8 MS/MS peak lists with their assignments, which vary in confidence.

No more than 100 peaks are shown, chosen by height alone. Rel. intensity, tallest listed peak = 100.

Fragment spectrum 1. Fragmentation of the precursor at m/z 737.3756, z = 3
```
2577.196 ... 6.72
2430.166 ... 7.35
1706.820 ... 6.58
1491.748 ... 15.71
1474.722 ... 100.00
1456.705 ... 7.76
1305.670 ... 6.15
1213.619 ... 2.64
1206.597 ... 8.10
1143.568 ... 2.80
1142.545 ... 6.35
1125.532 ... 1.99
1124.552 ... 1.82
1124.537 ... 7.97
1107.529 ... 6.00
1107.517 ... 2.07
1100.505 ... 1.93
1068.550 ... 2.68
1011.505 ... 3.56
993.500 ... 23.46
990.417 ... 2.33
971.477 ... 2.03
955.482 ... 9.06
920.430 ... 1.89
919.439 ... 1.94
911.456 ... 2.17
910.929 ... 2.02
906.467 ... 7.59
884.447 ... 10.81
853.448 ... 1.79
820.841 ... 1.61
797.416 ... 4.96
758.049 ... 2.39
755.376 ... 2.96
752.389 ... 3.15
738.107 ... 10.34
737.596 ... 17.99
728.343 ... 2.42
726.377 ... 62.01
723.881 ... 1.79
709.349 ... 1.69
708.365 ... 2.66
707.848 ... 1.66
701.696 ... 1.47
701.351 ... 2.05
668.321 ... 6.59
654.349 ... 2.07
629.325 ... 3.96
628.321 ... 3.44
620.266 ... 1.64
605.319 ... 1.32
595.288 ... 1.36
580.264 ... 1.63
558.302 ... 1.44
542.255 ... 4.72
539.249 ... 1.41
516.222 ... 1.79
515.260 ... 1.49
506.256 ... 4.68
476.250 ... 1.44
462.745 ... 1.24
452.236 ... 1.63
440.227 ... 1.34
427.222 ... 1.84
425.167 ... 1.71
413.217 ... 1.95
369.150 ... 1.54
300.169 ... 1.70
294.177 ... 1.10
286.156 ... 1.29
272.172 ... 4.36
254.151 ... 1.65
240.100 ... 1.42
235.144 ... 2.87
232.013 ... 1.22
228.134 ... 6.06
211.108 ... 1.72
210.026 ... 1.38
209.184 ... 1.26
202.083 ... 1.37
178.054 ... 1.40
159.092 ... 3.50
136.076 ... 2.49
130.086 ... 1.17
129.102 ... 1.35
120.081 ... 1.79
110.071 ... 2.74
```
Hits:
* VQGQEPLTASM[+15.9949]LAAAPPQEQK, probability 0.85
PTMs: oxidation on M11
Precursor error: +0.0 ppm
Observed mass: 2209.105 Da
Stretches of unproven order: V1-Q2, G3-Q4, P6-L7, A9-S10, M11-A14, P17-K21
What each peak is: y5 629.33, y6 726.38, y7 797.42, b2 228.13, b4 413.22, b5 542.26, b7 752.39, b8 853.45, b10 1011.51, y1-H2O 129.10, y1-NH3 130.09, y6-H2O 708.37, y6-NH3 709.35, b2-NH3 211.11, b9-H2O 906.47, b10-H2O 993.50

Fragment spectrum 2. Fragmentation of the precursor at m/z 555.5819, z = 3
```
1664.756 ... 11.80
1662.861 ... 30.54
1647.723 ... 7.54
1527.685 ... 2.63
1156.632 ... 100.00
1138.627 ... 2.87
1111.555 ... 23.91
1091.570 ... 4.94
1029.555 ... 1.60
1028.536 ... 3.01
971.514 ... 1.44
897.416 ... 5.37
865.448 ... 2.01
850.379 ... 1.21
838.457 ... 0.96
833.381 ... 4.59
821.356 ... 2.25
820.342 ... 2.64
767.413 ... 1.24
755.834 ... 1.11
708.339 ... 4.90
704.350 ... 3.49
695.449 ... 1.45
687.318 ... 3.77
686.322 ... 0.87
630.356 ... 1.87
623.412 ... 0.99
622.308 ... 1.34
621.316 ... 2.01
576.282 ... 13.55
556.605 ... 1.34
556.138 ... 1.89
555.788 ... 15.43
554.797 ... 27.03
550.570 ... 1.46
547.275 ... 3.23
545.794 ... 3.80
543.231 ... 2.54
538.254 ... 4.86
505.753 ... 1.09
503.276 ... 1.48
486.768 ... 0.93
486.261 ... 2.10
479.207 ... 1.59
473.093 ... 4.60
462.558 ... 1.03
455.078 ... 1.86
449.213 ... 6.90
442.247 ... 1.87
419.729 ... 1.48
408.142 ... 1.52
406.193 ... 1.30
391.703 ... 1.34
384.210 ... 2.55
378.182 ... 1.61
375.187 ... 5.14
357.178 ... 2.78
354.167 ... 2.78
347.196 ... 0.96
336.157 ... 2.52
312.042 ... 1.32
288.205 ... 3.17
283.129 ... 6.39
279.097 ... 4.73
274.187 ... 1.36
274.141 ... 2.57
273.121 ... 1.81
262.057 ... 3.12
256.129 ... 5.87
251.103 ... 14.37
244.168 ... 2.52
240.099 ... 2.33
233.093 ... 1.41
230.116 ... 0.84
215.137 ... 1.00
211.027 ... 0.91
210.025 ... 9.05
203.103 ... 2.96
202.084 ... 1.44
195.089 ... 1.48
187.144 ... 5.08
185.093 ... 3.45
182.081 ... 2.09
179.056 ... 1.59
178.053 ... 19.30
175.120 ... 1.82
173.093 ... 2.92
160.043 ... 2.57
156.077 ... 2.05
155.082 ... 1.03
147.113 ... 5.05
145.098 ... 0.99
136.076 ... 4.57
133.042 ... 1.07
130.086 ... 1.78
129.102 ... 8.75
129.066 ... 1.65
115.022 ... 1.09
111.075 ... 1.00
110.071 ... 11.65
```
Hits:
* HGGYQYNHSGFGQGR, probability 0.80
Observed mass: 1663.724 Da
What each peak is: y1 175.12, y6 621.32, y7 708.34, y14 1527.69, b2 195.09, b5 543.23, b7 820.34, b8++ 479.21, y5-NH3 547.28, y5-NH3++ 274.14, y14-NH3++ 755.83, imm H 110.07, imm Y 136.08, imm H isotope 111.08

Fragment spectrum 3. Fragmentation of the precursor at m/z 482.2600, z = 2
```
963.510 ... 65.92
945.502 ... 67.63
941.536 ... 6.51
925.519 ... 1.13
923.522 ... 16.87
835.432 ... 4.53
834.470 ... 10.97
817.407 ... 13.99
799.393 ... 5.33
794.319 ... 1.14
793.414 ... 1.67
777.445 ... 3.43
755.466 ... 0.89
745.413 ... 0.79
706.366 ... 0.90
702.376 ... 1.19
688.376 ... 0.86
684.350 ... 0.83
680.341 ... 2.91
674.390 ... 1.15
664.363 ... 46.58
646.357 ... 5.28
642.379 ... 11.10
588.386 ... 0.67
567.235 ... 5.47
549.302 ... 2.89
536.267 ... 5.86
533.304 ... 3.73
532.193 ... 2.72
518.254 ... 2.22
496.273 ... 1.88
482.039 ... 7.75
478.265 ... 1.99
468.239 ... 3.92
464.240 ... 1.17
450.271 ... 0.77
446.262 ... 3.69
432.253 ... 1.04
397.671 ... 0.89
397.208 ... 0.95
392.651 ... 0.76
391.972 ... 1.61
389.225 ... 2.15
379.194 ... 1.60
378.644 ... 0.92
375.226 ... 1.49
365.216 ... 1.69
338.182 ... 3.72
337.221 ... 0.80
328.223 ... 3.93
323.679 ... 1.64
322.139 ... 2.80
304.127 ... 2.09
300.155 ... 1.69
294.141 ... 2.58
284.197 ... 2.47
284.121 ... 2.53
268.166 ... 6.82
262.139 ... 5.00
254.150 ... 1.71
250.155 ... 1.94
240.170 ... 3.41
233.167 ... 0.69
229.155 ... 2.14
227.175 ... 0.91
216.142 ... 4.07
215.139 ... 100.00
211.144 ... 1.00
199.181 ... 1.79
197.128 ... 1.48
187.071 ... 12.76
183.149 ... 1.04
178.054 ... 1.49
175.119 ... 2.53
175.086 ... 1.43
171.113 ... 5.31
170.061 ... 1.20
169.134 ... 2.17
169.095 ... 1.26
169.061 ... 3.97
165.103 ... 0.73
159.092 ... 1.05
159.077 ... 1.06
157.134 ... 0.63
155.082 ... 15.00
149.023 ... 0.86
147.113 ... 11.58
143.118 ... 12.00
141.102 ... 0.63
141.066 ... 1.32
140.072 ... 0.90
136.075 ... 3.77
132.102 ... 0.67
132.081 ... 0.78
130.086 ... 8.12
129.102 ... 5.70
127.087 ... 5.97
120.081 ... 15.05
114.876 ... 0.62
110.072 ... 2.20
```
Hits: unidentified
Observed mass: 962.505 Da

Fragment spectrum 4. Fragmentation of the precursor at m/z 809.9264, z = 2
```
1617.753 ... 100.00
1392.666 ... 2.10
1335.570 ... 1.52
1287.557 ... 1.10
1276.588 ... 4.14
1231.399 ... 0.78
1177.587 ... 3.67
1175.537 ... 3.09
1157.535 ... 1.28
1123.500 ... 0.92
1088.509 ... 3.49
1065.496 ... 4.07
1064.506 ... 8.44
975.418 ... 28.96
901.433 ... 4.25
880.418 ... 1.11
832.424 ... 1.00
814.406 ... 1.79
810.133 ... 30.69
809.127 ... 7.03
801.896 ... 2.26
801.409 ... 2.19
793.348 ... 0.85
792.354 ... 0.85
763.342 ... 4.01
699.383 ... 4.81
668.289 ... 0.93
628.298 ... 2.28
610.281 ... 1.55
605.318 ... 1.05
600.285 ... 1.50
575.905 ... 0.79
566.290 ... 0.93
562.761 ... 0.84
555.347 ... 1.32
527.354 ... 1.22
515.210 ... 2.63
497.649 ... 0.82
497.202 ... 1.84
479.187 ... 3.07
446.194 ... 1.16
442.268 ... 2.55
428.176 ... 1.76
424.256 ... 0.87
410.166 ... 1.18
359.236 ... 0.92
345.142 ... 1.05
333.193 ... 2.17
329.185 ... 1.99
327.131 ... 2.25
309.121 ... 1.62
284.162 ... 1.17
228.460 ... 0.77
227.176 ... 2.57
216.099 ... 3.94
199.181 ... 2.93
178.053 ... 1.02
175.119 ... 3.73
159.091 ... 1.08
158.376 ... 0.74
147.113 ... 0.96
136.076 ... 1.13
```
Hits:
* ILSQIYSDGPGEALR, probability 0.99
PTMs: none
Precursor error: +1.2 ppm
Observed mass: 1617.838 Da
Stretches of unproven order: S3-Q4, G9-E12, A13-L14
What each peak is: y1 175.12, y3 359.24, y7 699.38, y8 814.41, y9 901.43, y10 1064.51, y11 1177.59, y13 1392.67, b2 227.18, b4 442.27, b5 555.35, b4-H2O 424.26, a2 199.18, a5 527.35, precursor-NH3++ 801.41, imm Y 136.08

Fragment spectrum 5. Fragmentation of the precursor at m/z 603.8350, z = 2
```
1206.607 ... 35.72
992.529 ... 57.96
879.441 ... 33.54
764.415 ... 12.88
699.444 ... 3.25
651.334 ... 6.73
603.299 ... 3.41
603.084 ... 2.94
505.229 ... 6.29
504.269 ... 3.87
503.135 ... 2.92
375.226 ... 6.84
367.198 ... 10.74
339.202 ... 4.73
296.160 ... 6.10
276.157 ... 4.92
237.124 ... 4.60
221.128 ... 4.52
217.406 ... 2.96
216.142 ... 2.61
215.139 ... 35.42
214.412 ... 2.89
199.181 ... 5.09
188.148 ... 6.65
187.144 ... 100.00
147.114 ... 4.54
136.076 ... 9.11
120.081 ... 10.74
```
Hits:
* TLLDLFEVEK, probability 0.99
PTMs: none
Precursor error: +0.9 ppm
Observed mass: 1205.655 Da
Stretches of unproven order: T1-L2
What each peak is: y1 147.11, y2 276.16, y3 375.23, y4 504.27, y5 651.33, y6 764.42, y7 879.44, y8 992.53, b2 215.14, a2 187.14, int DLFE 505.23, imm F 120.08, a2 isotope 188.15, b2 isotope 216.14

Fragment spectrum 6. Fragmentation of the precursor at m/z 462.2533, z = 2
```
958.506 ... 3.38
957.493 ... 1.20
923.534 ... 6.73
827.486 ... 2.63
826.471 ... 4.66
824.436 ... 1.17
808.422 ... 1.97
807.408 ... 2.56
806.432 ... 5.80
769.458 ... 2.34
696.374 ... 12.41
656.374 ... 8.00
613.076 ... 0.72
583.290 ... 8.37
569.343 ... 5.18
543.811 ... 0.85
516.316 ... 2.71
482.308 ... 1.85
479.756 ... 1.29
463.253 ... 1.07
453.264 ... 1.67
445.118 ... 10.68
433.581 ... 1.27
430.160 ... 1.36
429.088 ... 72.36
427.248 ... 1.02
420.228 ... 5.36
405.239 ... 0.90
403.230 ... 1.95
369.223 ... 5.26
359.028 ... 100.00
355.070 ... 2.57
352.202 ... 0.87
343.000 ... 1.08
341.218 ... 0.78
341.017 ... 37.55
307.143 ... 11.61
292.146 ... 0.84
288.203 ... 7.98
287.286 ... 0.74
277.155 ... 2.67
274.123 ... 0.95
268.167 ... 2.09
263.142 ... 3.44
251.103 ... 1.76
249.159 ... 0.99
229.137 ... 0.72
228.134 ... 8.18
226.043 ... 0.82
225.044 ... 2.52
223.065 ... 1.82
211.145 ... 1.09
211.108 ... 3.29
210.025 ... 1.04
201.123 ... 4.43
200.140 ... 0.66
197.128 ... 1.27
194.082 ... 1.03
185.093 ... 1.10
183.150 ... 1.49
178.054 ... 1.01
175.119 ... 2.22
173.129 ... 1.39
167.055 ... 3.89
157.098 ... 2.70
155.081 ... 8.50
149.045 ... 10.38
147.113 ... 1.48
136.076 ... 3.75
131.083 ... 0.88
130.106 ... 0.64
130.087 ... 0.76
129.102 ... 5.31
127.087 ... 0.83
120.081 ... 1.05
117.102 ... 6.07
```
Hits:
* VQIYIC[+57.0215]K, probability 0.90
PTMs: carbamidomethylation on C6
Precursor error: -2.8 ppm
Observed mass: 922.492 Da
Stretches of unproven order: none
What each peak is: y1 147.11, y2 307.14, y3 420.23, y4 583.29, y4++ 292.15, y5 696.37, y6 824.44, b2 228.13, b3 341.22, y1-H2O 129.10, y1-NH3 130.09, y6-NH3 807.41, b2-NH3 211.11, a2 200.14, imm Y 136.08, y1-H2O isotope 130.11, b2 isotope 229.14

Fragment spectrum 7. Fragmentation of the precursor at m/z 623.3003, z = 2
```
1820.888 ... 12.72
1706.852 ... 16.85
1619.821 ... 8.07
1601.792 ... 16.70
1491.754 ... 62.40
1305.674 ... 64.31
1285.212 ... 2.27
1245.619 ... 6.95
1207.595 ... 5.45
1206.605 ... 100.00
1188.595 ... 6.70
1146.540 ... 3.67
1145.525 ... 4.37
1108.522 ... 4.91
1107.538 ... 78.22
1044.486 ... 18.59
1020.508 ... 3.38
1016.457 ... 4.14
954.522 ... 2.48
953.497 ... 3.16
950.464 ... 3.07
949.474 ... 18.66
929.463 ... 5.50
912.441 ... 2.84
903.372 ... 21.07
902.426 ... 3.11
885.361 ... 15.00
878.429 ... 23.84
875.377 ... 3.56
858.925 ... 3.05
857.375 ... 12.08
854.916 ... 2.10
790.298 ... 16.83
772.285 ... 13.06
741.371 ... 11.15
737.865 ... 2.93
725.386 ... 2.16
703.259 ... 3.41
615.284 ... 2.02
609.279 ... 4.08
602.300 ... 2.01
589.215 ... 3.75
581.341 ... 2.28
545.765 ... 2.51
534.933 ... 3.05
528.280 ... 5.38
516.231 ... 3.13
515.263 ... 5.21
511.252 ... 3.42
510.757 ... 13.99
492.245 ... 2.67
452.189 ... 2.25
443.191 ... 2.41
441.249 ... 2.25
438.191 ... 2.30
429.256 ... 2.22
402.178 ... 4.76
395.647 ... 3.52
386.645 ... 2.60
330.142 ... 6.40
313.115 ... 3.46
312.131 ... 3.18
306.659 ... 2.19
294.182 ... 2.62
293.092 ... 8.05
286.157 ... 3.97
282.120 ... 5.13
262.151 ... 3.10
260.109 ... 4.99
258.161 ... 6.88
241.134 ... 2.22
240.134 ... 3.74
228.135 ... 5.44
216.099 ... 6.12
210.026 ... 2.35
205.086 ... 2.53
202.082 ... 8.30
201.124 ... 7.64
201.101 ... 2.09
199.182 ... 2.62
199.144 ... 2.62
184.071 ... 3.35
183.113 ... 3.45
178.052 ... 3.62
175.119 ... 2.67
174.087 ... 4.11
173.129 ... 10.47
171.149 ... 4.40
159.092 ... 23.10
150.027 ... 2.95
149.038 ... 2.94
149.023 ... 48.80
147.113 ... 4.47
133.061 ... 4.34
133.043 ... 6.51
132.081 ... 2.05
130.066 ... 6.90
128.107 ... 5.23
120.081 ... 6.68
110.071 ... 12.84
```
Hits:
* HTYLPLEVC[+57.0215]N, probability 0.50
Observed mass: 1244.586 Da
What each peak is: y1 133.06, y2 293.09, y9 1108.52, b3 402.18, b4 515.26, b5++ 306.66, b6 725.39, b8 953.50, imm H 110.07, imm C(cam) 133.04

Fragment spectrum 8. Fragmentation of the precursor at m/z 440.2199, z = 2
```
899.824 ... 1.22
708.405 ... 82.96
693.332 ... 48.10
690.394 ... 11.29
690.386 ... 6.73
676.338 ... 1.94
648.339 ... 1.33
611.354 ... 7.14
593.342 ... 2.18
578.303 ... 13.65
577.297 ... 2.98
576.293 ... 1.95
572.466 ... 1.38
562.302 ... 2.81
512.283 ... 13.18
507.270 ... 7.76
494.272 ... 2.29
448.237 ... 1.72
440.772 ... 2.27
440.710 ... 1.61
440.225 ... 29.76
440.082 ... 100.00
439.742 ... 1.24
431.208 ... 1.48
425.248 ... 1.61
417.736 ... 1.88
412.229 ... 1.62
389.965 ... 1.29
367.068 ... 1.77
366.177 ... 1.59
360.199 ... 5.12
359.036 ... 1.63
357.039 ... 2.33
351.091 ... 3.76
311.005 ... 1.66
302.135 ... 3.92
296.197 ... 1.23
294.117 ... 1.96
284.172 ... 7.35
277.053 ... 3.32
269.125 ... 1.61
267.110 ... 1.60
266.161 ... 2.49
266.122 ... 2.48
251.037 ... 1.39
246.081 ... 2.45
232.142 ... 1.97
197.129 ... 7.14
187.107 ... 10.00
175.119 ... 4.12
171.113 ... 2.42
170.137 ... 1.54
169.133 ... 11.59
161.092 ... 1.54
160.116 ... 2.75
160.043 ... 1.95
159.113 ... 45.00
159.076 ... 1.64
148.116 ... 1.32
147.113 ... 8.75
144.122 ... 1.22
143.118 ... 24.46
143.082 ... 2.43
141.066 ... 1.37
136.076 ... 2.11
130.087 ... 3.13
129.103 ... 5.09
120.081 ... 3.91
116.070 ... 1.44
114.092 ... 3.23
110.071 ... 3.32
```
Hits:
* SVDAFQGR, probability 0.99
PTMs: none
Precursor error: +0.7 ppm
Observed mass: 878.425 Da
Stretches of unproven order: S1-V2
What each peak is: y1 175.12, y2 232.14, y3 360.20, y4 507.27, y5 578.30, y6 693.33, b2 187.11, b3 302.14, a2 159.11, precursor-H2O++ 431.21, imm F 120.08, a2 isotope 160.12

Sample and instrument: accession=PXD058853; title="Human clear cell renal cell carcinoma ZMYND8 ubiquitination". Organism: Homo sapiens. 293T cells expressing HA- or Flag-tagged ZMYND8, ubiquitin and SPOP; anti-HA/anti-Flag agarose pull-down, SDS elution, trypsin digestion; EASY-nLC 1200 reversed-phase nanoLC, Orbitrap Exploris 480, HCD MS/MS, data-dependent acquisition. The proteins underwent trypsin digestion. Multiply charged fragments may be listed at their singly charged m/z, since the data were charge-deconvoluted.